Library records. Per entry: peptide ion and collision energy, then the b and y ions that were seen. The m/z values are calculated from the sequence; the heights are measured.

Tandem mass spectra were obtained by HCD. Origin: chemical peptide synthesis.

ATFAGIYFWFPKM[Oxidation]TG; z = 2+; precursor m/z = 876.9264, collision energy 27
173.092 4 b2
177.087 3 y2
320.160 13 b3
324.122 9 y3
391.198 7 b4
448.219 16 b5
452.217 10 y4
549.270 100 y5
561.303 14 b6
696.339 34 y6
724.366 5 b7
790.884 3 y13++
871.435 5 b8
882.418 16 y7
1029.486 19 y8
1057.514 6 b9
1192.550 35 y9
1204.583 6 b10
1305.634 6 y10
1362.655 17 y11
1433.692 8 y12

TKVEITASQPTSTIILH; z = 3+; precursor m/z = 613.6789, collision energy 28
156.077 64 y1
230.150 23 b2
269.161 24 y2
286.176 1 b5++
329.218 10 b3
336.700 5 b6++
342.208 5 y6++
372.219 11 b7++
382.245 19 y3
392.732 2 y7++
415.735 10 b8++
441.258 100 y8++
458.261 15 b4
479.764 4 b9++
495.329 9 y4
571.345 23 b5
578.814 1 b11++
596.377 12 y5
672.393 16 b6
683.409 32 y6
743.430 27 b7
784.456 19 y7
830.462 14 b8
881.509 94 y8
958.520 24 b9
1096.600 1 y10

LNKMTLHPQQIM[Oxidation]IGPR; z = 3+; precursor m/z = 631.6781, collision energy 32
175.119 59 y1
228.134 32 b2
329.193 15 y3
356.229 7 b3
442.277 14 y4
468.260 7 b8++
487.270 6 b4
528.287 97 y9++
532.289 6 b9++
588.317 23 b5
589.313 24 y5
596.319 13 b10++
596.816 36 y10++
653.358 11 y11++
702.397 22 y6
703.882 41 y12++
769.403 100 y13++
811.431 6 b14++
830.455 32 y7
833.450 57 y14++
838.460 35 b7
890.471 20 y15++
958.514 18 y8
1055.567 76 y9
1192.625 12 y10

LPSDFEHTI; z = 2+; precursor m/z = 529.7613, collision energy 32
132.102 19 y1
211.144 15 b2
233.150 16 y2
370.208 17 y3
464.214 57 b8++
473.219 100 y8++
646.320 11 y5
761.346 15 y6
826.373 4 b7
848.378 52 y7
927.421 13 b8
945.431 29 y8

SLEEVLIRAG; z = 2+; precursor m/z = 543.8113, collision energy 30
147.076 4 y2
201.123 58 b2
265.176 3 y5++
303.178 36 y3
330.166 19 b3
416.262 42 y4
459.209 17 b4
529.346 100 y5
558.277 7 b5
628.414 51 y6
671.361 3 b6
757.457 61 y7
886.499 88 y8
940.546 7 b8

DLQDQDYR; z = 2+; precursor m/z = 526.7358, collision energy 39
175.119 40 y1
229.118 13 b2
338.182 100 y2
453.209 9 y3
581.268 24 y4
696.295 32 y5
824.353 28 y6

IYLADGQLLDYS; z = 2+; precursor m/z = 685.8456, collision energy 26
106.050 14 y1
269.113 92 y2
277.155 60 b2
384.140 16 y3
390.239 33 b3
461.276 16 b4
497.224 11 y4
576.303 23 b5
610.308 13 y5
633.324 9 b6
761.383 58 b7
874.467 83 b8
981.452 7 y9
987.551 25 b9
1094.536 6 y10
1102.578 100 b10

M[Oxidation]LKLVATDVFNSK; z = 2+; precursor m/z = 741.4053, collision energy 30
147.113 29 y1
234.145 21 y2
261.127 44 b2
348.188 31 y3
389.222 28 b3
444.747 6 b8++
495.256 32 y4
502.306 48 b4
594.325 41 y5
601.374 28 b5
611.346 42 y11++
668.352 4 b12++
672.411 6 b6
810.399 32 y7
881.436 99 y8
888.486 23 b8
980.505 100 y9
987.554 15 b9
1093.589 95 y10
1134.623 5 b10
1335.698 4 b12

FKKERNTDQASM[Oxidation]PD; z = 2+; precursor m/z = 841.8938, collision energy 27
231.098 64 y2
276.171 6 b2
378.133 12 y3
653.331 11 b11++
704.312 6 y12++
726.849 100 b12++
1019.527 14 b8
1147.585 8 b9
1218.623 11 b10
1305.655 6 b11
1452.690 23 b12

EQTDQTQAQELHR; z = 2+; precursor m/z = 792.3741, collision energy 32
175.119 55 y1
258.108 40 b2
312.178 58 y2
359.156 8 b3
425.262 44 y3
441.233 2 y7++
474.183 6 b4
491.757 3 y8++
554.305 41 y4
555.786 11 y9++
602.242 5 b5
613.300 9 y10++
663.823 30 y11++
682.363 49 y5
703.289 5 b6
727.853 4 y12++
753.400 90 y6
831.348 2 b7
881.459 73 y7
902.385 5 b8
982.506 100 y8
1110.565 42 y9
1159.486 2 b10
1225.592 45 y10
1326.640 60 y11
1409.629 3 b12

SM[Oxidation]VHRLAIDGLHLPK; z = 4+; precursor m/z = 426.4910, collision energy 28
147.113 65 y1
235.075 24 b2
244.166 51 y2
247.658 29 y4++
298.180 6 y8+++
314.155 11 b5++
332.711 41 y6++
334.143 5 b3
357.250 23 y3
370.697 6 b6++
390.224 9 y7++
406.216 9 b7++
411.587 16 y11+++
446.766 9 y8++
449.571 20 b12+++
457.274 59 y12+++
462.758 6 b8++
471.202 5 b4
482.285 4 y9++
490.296 100 y13+++
494.309 15 y4
519.617 4 b14+++
520.271 19 b9++
538.827 8 y10++
548.782 44 b10++
605.324 14 b11++
616.877 5 y11++
664.414 8 y6
673.854 15 b12++
730.396 6 b13++
779.441 13 y7
1096.557 7 b10

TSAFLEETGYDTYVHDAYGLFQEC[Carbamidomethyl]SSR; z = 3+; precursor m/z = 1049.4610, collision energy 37
175.119 54 y1
189.087 37 b2
260.124 67 b3
509.214 52 y4
638.256 26 y5
766.315 26 y6
785.341 42 y13++
913.383 44 y7
1083.489 70 y9
1246.552 55 y10
1317.589 100 y11
1319.585 14 b23++
1432.616 66 y12
1478.632 13 b13
1569.675 59 y13
1668.744 30 y14

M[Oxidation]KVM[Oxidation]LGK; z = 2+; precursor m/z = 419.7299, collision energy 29
147.113 59 y1
204.134 52 y2
276.138 20 b2
317.218 34 y3
346.212 13 y6++
375.206 21 b3
464.254 40 y4
522.241 15 b4
563.322 100 y5
635.326 7 b5
691.417 18 y6

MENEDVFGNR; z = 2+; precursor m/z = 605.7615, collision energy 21
175.119 7 y1
261.090 64 b2
289.162 5 y2
346.183 32 y3
375.133 15 b3
475.720 22 y8++
493.252 69 y4
504.176 17 b4
540.241 17 y9++
592.320 21 y5
619.203 19 b5
707.347 46 y6
718.271 18 b6
836.390 25 y7
865.340 10 b7
950.433 100 y8
1079.475 20 y9